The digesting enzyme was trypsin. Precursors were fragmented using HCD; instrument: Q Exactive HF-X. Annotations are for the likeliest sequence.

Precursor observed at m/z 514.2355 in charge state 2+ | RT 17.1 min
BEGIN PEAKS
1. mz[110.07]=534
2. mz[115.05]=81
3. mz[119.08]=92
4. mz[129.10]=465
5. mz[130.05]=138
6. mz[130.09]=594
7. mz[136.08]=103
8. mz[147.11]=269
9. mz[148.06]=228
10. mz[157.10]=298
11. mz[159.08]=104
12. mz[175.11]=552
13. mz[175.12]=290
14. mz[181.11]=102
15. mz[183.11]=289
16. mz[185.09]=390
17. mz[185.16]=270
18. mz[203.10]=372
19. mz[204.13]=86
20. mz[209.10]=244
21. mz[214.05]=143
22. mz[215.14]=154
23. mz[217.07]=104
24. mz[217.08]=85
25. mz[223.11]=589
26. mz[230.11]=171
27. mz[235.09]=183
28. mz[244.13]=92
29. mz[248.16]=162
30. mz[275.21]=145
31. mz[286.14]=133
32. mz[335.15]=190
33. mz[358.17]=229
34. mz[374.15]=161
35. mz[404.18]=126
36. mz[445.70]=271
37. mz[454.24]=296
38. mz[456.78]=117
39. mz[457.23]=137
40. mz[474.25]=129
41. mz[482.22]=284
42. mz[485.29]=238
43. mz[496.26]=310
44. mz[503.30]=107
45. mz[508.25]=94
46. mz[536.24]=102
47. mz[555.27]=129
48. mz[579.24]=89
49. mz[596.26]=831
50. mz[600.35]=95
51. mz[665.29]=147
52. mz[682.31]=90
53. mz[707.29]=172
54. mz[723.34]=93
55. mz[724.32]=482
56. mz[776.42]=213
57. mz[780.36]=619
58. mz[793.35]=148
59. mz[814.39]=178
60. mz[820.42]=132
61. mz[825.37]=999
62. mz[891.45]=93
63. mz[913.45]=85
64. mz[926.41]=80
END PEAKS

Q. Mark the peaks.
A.
ion	m/z
a2	175.11
y1	175.12
b2-H2O	185.09
b2	203.10
b3-H2O	286.14
y2	335.15
y6-H2O++	404.18
y3	482.22
y4-NH3	579.24
y4	596.26
y5-NH3	707.29
y5	724.32
y6	825.37
y7	926.41

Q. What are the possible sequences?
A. TTTQNFC(cam)R, probability 0.99